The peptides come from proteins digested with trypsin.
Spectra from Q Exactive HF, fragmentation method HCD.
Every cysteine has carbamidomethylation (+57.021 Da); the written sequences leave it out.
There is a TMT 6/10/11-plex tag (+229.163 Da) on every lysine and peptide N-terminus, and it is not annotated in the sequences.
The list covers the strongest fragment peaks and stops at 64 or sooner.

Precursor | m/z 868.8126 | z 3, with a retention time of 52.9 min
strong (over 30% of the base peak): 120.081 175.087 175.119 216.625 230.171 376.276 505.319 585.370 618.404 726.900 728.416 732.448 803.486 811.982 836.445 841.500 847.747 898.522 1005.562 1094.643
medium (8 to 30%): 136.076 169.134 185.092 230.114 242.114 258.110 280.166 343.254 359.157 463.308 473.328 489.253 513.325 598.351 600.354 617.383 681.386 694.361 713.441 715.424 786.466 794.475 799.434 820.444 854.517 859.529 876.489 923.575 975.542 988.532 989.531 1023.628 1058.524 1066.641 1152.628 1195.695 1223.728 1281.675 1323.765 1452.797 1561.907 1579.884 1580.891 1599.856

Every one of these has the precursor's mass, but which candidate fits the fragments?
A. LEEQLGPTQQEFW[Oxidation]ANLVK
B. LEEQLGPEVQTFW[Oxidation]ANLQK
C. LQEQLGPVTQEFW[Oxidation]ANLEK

Best fit: C

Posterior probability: 0.90
Labelled peaks: y2 (505.319) | b6 (898.522) | y1 (376.276) | y4 (732.448) | b5 (841.500) | y5 (803.486) | b8 (1094.643) | intact tag (230.171) | b4 (728.416) | y3 (618.404) | y6 (1005.562) | immonium F (120.081) | int TQE (359.157) | int TQ (230.114) | y7 (1152.628) | b3 (600.354) | b9 (1195.695) | b11 (1452.797) | y5-NH3 (786.466) | b1 (343.254) | y4-NH3 (715.424) | y8 (1281.675) | int QE (258.110) | b12 (1599.856) | b10 (1323.765) | y6-NH3 isotope (989.531) | y6-NH3 (988.532)